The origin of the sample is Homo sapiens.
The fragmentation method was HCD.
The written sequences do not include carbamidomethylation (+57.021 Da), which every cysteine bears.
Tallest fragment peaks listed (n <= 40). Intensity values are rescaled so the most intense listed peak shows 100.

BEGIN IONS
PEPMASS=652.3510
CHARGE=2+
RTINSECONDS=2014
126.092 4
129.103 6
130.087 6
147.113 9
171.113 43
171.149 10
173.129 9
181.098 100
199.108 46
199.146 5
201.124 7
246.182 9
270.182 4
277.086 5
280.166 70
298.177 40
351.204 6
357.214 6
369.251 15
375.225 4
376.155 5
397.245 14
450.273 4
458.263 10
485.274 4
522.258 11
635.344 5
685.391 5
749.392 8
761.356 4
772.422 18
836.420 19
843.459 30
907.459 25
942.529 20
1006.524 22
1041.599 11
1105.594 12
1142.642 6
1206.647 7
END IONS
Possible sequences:
#1 PTVVASNIM[+15.9949]EVK (prob. 0.99)
Mods: oxidation on M9; Mass error: +1.6 ppm; Matched intensity: 97%
Peak identities: 129.103 y_1-H2O | 130.087 y_1-NH3 | 147.113 y_1 | 171.113 a_2 | 171.149 int VV-CO | 173.129 int TV-CO | 181.098 b_2-H2O | 199.108 b_2 | 199.146 int VV | 201.124 int TV | 246.182 y_2 | 270.182 a_3 | 277.086 int M[+15.9949]E | 280.166 b_3-H2O | 298.177 b_3 | 357.214 y_3-H2O | 369.251 a_4 | 375.225 y_3 | 376.155 int M[+15.9949]EV | 397.245 b_4 | 450.273 b_5-H2O | 458.263 y_4-CH4SO | 522.258 y_4 | 635.344 y_5 | 685.391 y_6-CH4SO | 749.392 y_6 | 772.422 y_7-CH4SO | 836.420 y_7 | 843.459 y_8-CH4SO | 907.459 y_8 | 942.529 y_9-CH4SO | 1006.524 y_9 | 1041.599 y_10-CH4SO | 1105.594 y_10 | 1142.642 y_11-CH4SO | 1206.647 y_11